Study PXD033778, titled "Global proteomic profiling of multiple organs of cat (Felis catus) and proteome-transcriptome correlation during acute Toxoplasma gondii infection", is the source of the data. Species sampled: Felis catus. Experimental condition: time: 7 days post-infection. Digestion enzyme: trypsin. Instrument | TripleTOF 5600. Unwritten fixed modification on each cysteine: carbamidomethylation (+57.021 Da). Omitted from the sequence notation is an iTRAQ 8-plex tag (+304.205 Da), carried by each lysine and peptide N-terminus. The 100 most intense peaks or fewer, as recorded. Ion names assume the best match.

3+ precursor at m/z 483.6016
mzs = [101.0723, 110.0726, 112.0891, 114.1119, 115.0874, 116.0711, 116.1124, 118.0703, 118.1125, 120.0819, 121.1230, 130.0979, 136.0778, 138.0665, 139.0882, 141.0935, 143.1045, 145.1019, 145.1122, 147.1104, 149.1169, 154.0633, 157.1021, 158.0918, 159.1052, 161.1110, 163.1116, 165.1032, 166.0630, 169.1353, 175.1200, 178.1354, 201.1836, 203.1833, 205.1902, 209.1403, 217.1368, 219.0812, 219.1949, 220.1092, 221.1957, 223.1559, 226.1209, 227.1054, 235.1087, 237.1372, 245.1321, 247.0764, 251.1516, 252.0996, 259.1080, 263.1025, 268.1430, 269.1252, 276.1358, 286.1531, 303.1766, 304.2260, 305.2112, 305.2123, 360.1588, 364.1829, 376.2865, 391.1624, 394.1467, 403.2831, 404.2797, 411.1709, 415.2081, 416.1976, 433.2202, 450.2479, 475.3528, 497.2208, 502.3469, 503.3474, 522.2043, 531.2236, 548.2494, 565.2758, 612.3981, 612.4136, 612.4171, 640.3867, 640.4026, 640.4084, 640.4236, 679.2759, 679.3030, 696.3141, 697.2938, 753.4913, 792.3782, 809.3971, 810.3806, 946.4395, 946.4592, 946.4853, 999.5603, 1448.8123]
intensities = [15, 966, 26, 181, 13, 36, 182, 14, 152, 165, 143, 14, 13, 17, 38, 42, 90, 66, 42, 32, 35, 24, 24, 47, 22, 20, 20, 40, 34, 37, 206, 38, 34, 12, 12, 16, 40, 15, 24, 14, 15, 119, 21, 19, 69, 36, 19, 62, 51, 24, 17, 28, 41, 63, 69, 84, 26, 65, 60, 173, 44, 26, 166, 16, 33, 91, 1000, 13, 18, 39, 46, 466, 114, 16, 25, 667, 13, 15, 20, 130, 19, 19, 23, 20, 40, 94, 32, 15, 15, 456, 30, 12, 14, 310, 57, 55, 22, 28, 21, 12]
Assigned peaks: 175.12 (y1) | 303.18 (y2) | 450.25 (y3) | 565.28 (y4) | 696.31 (y5) | 809.40 (y6) | 946.46 (y7) | 404.28 (b1) | 503.35 (b2) | 640.41 (b3) | 753.49 (b4) | 999.56 (b6) | 158.09 (y1-NH3) | 286.15 (y2-NH3) | 433.22 (y3-NH3) | 548.25 (y4-NH3) | 679.28 (y5-NH3) | 792.38 (y6-NH3) | 376.29 (a1) | 475.35 (a2) | 612.41 (a3) | 217.14 (internal IM-CO) | 219.08 (internal MD-CO) | 223.16 (internal HI-CO) | 235.11 (internal DF-CO) | 245.13 (internal IM) | 247.08 (internal MD) | 251.15 (internal HI) | 263.10 (internal DF) | 276.14 (internal FQ) | 360.16 (internal IMD) | 391.16 (internal DFQ) | 497.22 (internal HIMD) | 522.20 (internal MDFQ) | 101.07 (imm Q) | 110.07 (imm H) | 305.21 (cleaved tag) | 114.11 (tag reporter) | 116.11 (tag reporter) | 118.11 (tag reporter)
Sequence: VVHIMDFQR (almost certain)
Modified residues: only the fixed ones; Molecular formula: C58[13C]7H105N18[15N]O16S; Theoretical neutral mass: 1447.7913 Da; Backbone bonds with an ion: 8 of 8; Source protein: Matrin 3 (MATR3, A0ABI7ZM62); Location: 399-407; Organism: Felis catus; Residues whose order the peaks leave open: none